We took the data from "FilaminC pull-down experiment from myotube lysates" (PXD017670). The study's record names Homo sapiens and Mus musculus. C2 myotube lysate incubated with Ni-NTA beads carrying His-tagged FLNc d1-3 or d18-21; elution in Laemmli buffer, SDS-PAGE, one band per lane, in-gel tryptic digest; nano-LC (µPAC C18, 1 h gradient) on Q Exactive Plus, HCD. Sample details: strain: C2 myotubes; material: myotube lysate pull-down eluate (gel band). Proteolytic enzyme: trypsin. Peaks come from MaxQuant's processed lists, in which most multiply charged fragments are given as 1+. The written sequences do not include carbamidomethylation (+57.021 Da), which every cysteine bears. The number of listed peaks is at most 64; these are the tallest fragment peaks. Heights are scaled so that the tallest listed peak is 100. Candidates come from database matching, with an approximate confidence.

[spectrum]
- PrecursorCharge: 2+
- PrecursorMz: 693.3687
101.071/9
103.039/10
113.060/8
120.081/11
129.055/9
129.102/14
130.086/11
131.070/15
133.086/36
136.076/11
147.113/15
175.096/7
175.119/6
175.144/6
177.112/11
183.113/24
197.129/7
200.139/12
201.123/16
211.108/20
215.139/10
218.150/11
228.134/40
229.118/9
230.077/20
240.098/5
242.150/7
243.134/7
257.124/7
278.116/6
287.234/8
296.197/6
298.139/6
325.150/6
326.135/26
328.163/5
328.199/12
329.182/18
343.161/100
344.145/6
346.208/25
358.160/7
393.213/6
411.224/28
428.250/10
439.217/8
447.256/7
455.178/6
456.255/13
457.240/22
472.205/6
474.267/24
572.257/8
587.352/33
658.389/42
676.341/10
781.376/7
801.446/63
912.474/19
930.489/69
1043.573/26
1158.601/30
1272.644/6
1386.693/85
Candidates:
1. LNDLEE(me)ALQQAK, highly likely
Elemental formula: C59H100N16O22
Error: +2.2 ppm
Intensity explained: 69%
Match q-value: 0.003
Source protein: Keratin, type II cytoskeletal 2 epidermal (KRT2, P35908)
Measured neutral mass: 1384.723 Da
Residues the ladder does not order: none
Marked peaks: imm Q = 101.071 | y1-H2O = 129.102 | y1-NH3 = 130.086 | y1 = 147.113 | a2 = 200.139 | y2-NH3 = 201.123 | b2-NH3 = 211.108 | int(LE-CO) = 215.139 | y2 = 218.150 | b2 = 228.134 | int(DL) = 229.118 | int(ND) = 230.077 | int(LQ) = 242.150 | int(LE) = 243.134 | int(QQ) = 257.124 | b3-H2O = 325.150 | b3-NH3 = 326.135 | int(QQA) = 328.163 | y3-H2O = 328.199 | y3-NH3 = 329.182 | b3 = 343.161 | int(EE(me)A) = 344.145 | y3 = 346.208 | int(DLE) = 358.160 | b4-NH3 = 439.217 | y4-H2O = 456.255 | y4-NH3 = 457.240 | int(NDLE) = 472.205 | y4 = 474.267 | y5 = 587.352 | y6 = 658.389 | b7-H2O = 781.376 | y7 = 801.446 | b8 = 912.474 | y8 = 930.489 | y9 = 1043.573 | y10 = 1158.601 | y11 = 1272.644